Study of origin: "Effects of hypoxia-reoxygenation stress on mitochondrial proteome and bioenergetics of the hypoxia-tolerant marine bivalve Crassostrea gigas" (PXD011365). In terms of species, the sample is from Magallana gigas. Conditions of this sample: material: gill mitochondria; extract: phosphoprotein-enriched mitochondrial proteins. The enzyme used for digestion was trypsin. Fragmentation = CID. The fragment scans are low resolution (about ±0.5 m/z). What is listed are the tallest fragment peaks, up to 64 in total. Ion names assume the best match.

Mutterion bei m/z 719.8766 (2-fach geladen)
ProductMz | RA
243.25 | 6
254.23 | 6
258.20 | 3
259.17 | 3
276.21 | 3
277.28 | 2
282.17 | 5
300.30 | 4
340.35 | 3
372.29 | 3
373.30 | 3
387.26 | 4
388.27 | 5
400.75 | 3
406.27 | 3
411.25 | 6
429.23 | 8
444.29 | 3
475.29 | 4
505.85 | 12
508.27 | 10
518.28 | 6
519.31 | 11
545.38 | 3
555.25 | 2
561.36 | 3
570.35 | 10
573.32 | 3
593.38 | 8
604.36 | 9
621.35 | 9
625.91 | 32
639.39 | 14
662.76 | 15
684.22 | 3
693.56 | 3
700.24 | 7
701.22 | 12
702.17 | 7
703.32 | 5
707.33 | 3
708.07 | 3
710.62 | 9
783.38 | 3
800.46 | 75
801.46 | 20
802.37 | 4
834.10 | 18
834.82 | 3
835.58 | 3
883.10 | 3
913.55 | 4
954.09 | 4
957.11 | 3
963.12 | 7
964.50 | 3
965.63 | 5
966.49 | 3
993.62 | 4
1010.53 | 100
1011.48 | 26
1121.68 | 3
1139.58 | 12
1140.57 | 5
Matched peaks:
243.25 y2-18
282.17 b3-18
300.30 b3
400.75 y7^2+
411.25 b4-18
429.23 b4
475.29 y4
505.85 y9^2+
508.27 b5-18
570.35 y10^2+
604.36 y5
621.35 b6-18
639.39 b6
783.38 y7-17
800.46 y7
801.46 y7 iso1
913.55 y8
964.50 b9
993.62 y9-17
1010.53 y9
1011.48 y9 iso1
1121.68 y10-18
1139.58 y10
1140.57 y10 iso1
Peptide call: EGIEPLPVEDVNK (prob. 99%)
Monoisotopic mass: 1437.7351 Da
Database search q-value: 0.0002
Neutral mass: 1437.739 Da
Order taken from the database: E1-I3, P7-V8, D10-K13